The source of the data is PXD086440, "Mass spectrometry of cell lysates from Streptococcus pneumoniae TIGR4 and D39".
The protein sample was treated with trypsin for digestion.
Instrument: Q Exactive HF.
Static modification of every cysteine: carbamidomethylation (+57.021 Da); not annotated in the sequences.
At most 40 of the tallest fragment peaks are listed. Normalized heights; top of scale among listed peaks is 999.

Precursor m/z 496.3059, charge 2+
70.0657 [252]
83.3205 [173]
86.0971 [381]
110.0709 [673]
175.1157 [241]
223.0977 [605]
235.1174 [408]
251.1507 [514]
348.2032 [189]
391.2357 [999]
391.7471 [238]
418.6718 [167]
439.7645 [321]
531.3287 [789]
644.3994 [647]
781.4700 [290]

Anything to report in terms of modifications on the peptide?
No, none to report.

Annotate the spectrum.
175.1157: y(1), 531.3287: y(5), 644.3994: y(6), 781.4700: y(7), 391.2357: y(7)^2+, 439.7645: y(8)^2+, 348.2032: b(3), 235.1174: int(PH), 251.1507: int(HL), 70.0657: Imm-P, 86.0971: Imm-L/I, 110.0709: Imm-H

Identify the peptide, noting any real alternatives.
1. LPHLTAAIR [0.99]

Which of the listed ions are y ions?
y1, y5, y6, y7 and y8.